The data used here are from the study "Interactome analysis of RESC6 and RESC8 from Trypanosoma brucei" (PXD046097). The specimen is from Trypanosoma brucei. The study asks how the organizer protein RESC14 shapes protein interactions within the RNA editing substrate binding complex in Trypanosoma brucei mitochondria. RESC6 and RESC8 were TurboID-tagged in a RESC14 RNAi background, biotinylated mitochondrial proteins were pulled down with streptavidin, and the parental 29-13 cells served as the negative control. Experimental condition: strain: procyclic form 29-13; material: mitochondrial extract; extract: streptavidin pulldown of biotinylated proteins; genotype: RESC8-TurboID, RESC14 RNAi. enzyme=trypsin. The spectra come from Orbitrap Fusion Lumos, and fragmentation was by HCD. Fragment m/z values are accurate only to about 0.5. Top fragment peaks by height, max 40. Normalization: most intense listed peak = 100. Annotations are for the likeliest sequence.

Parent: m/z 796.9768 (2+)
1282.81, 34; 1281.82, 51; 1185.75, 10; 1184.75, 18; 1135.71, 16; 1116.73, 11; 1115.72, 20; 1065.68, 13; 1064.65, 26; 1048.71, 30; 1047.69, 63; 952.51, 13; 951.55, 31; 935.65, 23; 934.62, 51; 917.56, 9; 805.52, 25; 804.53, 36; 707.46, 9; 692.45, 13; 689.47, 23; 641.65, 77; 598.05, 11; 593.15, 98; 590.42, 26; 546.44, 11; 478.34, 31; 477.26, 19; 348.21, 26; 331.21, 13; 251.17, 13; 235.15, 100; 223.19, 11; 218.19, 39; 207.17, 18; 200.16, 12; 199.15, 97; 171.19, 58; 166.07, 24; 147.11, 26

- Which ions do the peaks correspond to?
  147.11 y1, 218.19 y2, 331.21 y3, 478.34 y4, 692.45 y6, 805.52 y7, 934.62 y8, 1047.69 y9, 1184.75 y10, 593.15 y10++, 1281.82 y11, 641.65 y11++, 199.15 b2, 546.44 b5, 1115.72 b10, 917.56 y8-NH3, 171.19 a2, 935.65 y8 isotope, 1048.71 y9 isotope, 1116.73 b10 isotope, 1185.75 y10 isotope, 1282.81 y11 isotope

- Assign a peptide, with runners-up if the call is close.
  VVIPHIELVDFLAK (confidence 99%)

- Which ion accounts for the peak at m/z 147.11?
  That peak, m/z 147.11, is y1: the last residue (K), charge 1+.

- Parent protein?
  Cytochrome c oxidase subunit V, putative (Tb09.160.1820, Q38FK9), residues 130 to 143.

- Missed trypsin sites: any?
  No site was missed.